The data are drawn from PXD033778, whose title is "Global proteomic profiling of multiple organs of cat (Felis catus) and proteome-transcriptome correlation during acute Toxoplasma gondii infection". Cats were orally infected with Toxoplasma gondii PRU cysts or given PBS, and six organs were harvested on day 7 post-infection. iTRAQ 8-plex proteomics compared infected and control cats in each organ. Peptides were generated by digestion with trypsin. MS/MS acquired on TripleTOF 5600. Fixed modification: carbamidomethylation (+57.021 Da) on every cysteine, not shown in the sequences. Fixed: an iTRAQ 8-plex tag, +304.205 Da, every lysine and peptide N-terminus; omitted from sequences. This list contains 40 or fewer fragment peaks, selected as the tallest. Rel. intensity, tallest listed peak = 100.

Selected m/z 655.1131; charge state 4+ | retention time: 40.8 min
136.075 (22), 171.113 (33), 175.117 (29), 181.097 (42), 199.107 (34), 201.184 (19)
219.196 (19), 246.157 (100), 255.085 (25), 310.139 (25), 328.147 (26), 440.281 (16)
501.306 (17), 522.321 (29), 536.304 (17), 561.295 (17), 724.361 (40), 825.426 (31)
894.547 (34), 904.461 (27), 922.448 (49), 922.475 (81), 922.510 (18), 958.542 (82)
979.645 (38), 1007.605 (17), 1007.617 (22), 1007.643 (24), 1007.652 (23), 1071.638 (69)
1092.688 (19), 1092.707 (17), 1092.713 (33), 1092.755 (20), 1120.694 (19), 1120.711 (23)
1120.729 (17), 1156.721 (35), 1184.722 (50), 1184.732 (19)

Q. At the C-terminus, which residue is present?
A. Arginine (R).

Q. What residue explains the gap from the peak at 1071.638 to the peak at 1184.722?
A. Between the peaks lies a gap of 113.084, matching leucine or isoleucine (L/I), for which the residue mass is 113.084.

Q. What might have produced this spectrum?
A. GRPVPM(ox)LIPTELAPTYSLDAR, probability 98%

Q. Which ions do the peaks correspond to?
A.
- imm Y, 136.075
- internal PT-CO, 171.113
- y1, 175.117
- y3 2+, 181.097
- internal PT, 199.107
- y2, 246.157
- b2-NH3, 501.306
- y5, 561.295
- y6, 724.361
- y7, 825.426
- b6-CH4SO, 894.547
- y8-H2O, 904.461
- y8, 922.475
- b6, 958.542
- b7-CH4SO, 1007.643
- b7, 1071.638
- a8, 1156.721
- b8, 1184.722